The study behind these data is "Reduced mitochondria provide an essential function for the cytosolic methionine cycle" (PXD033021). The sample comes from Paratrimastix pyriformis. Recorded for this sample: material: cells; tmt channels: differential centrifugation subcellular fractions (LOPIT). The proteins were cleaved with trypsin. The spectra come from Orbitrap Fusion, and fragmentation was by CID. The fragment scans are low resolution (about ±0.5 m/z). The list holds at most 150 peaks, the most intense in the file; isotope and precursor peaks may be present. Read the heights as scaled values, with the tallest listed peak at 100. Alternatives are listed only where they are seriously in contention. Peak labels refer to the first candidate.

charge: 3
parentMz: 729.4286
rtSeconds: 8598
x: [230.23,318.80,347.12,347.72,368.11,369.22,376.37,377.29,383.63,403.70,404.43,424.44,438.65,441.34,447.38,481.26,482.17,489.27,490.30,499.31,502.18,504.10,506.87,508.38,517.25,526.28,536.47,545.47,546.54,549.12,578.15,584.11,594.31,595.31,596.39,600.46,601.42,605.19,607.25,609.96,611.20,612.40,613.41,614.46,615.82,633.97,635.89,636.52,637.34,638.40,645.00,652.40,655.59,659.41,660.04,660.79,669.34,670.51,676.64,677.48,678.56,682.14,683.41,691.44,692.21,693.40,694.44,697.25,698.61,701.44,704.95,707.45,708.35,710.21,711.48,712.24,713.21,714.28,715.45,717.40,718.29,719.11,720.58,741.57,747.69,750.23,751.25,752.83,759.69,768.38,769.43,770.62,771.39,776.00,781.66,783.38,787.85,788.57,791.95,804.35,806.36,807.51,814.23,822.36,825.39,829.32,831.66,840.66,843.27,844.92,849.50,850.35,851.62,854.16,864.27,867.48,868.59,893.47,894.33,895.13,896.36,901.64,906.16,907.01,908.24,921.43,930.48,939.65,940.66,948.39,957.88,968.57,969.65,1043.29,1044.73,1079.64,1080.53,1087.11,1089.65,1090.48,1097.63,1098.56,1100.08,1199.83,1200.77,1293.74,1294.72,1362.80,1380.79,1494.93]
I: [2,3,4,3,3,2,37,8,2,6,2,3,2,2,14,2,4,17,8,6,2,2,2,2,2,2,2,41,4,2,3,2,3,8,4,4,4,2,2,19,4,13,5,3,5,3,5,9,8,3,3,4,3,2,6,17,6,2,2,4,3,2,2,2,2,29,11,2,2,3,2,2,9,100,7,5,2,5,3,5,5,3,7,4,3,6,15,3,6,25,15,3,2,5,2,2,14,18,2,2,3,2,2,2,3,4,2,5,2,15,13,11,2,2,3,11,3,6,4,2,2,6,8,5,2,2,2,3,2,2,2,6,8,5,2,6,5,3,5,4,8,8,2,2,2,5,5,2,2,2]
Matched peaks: {"376.37": "y1", "377.29": "y1+i", "447.38": "y6²⁺", "489.27": "y2", "490.30": "y2+i", "499.31": "b5", "545.47": "y8²⁺", "595.31": "b6-NH3", "596.39": "b6-NH3+i", "609.96": "y9²⁺", "612.40": "b6", "613.41": "b6+i", "636.52": "y3", "660.79": "y10²⁺", "669.34": "b7", "670.51": "b7+i", "693.40": "y4", "694.44": "y4+i", "710.21": "y11²⁺", "751.25": "y12-NH3²⁺ or b8-NH3", "768.38": "b8", "769.43": "b8+i", "787.85": "y13²⁺", "844.92": "y14²⁺", "849.50": "b17²⁺ or b9-H2O", "867.48": "b9", "868.59": "b9+i", "893.47": "y6", "894.33": "y6+i", "968.57": "b10", "1089.65": "y8", "1090.48": "y8+i", "1097.63": "b11", "1293.74": "b13", "1380.79": "b14"}
Likeliest peptide: NGTLLIGVVTEPVSLGM(+15.99)IK(+229.16)
Confidence in the match: secure
PTMs: oxidation on M17 and a TMT 6/10/11-plex tag on K19; Share of listed intensity explained: 56%; Bond coverage: 13 of 18; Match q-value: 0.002; Order not fixed by the main ion series: N1-L5, P12-V13